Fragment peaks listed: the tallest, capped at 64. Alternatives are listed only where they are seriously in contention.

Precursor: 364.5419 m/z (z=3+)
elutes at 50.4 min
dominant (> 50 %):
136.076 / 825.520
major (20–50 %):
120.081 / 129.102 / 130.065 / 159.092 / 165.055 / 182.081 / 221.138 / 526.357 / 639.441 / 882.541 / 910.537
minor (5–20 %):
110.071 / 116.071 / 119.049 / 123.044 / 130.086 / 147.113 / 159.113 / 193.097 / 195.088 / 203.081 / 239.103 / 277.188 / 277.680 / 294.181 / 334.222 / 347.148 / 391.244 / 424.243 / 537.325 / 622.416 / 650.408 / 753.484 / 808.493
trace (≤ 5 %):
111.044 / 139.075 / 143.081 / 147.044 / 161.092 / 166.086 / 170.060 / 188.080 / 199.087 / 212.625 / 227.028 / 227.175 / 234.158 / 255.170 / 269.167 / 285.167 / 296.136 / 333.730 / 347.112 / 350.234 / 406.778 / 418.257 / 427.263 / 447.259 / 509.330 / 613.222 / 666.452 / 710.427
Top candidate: RQRIIWGY
How sure: confident
Formula: C51H78N16O11; Calculated mass: 1090.6036 Da; Matched intensity: 41%; Bond coverage: 6 of 7; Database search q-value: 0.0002; Protein's organism: Homo sapiens; Stretches of unproven order: R1-Q2
Fragment matches:
m/z 136.08: imm(Y)
m/z 221.14: b3++
m/z 182.08: y1
m/z 882.54: a7
m/z 910.54: b7
m/z 159.09: imm(W)
m/z 537.33: b4-NH3
m/z 650.41: b5-NH3
m/z 277.68: b4++
m/z 334.22: b5++
m/z 424.24: b3-NH3
m/z 239.10: y2
m/z 427.26: b6++
m/z 447.26: b7-NH3++
m/z 285.17: b2
m/z 418.26: b6-H2O++
m/z 212.63: b3-NH3++
m/z 269.17: b4-NH3++

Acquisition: Source organism: Homo sapiens. Conditions of this sample: material: lung tumor tissue; clinical group: non-small cell lung carcinoma; extract: MHC class I immunoprecipitation (W6/32), eluted peptides. No protease was added before measurement. Spectrometer: orbitrap.